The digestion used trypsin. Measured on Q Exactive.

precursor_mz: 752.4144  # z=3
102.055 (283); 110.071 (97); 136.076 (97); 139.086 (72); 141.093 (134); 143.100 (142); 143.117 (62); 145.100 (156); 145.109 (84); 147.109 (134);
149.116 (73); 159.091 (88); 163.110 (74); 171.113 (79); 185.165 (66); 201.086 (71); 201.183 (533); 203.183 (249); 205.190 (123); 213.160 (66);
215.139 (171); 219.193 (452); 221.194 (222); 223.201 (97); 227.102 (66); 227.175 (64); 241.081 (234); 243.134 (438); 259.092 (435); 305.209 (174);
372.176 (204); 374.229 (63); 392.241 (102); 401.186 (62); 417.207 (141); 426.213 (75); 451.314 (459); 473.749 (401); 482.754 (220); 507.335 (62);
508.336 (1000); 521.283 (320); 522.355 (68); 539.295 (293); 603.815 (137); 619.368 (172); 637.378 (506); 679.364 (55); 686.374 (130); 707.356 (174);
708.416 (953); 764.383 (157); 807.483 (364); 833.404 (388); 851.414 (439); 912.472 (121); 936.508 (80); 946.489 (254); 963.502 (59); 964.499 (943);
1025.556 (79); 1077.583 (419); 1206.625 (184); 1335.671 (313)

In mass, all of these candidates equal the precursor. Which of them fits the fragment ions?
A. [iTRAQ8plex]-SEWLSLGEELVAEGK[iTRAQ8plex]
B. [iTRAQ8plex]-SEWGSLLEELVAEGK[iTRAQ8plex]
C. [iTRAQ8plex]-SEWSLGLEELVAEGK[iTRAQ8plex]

B.

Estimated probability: 99%
Ion assignments: 451.314 = y1 | 508.336 = y2 | 637.378 = y3 | 708.416 = y4 | 807.483 = y5 | 392.241 = b1 | 521.283 = b2 | 707.356 = b3 | 764.383 = b4 | 851.414 = b5 | 964.499 = b6 | 1077.583 = b7 | 1206.625 = b8 | 1335.671 = b9 | 619.368 = y3-H2O | 833.404 = b5-H2O | 946.489 = b6-H2O | 679.364 = a3 | 936.508 = a6 | 143.117 = int VA-CO | 171.113 = int VA | 185.165 = int LV-CO | 201.086 = int AE | 213.160 = int LV | 215.139 = int LE-CO | 227.175 = int LL | 241.081 = int EE-H2O | 243.134 = int LE | 259.092 = int EE | 372.176 = int LEE | 102.055 = immonium E | 159.091 = immonium W | 305.209 = cleaved tag